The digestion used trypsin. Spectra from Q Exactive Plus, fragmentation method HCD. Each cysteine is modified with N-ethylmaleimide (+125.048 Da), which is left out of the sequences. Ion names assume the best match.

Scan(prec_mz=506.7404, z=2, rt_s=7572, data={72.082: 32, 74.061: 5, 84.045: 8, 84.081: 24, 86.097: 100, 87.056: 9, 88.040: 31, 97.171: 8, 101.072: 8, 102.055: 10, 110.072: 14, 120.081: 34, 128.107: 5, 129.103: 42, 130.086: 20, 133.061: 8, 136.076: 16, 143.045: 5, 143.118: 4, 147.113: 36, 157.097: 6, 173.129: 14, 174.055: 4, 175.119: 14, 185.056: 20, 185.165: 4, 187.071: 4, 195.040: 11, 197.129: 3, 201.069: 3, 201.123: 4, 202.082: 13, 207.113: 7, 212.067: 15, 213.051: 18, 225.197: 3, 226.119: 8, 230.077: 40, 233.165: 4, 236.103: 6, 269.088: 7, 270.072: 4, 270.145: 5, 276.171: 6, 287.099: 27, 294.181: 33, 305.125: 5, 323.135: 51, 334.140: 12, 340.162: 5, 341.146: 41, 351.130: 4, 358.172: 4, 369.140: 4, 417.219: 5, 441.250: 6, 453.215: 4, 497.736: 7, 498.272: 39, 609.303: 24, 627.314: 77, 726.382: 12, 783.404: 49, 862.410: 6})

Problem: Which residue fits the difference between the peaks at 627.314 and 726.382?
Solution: The residue mass of valine (V) is 99.068, which matches the gap of 99.068.

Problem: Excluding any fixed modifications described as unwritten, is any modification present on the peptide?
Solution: No, there is none to report.

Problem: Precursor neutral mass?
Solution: It is 1011.466 Da, since (m/z − 1.00728) × 2 gives that value.

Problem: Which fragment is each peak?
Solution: 72.082 (immonium V), 84.045 (immonium E-H2O), 84.081 (immonium K-NH3), 87.056 (immonium N), 88.040 (a1), 102.055 (immonium E), 120.081 (immonium F), 129.103 (y1-H2O), 130.086 (y1-NH3), 147.113 (y1), 157.097 (GV internal), 187.071 (EG internal), 202.082 (a2), 212.067 (b2-H2O), 213.051 (b2-NH3), 230.077 (b2), 269.088 (b3-H2O), 270.072 (b3-NH3), 276.171 (y2-H2O), 287.099 (b3), 294.181 (y2), 334.140 (EGF internal), 369.140 (b4-NH3), 441.250 (y3), 497.736 (precursor-H2O^2), 498.272 (y4), 609.303 (y5-H2O), 627.314 (y5), 726.382 (y6), 783.404 (y7)

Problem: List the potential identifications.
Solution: DNGVEGFFK
Confidence: 0.99

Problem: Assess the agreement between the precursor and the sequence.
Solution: Theoretical m/z = 506.7404, thus error = +0.1 ppm.

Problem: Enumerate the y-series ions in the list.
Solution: y1, y2, y3, y4, y5, y6 and y7.

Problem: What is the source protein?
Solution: Intermembrane lipid transfer protein Vps13 (Vps13, A1Z713), residues 3119 to 3127.

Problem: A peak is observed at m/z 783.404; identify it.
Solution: m/z 783.404 is assigned as y7, that is, the last 7 residues (GVEGFFK), charge 1+.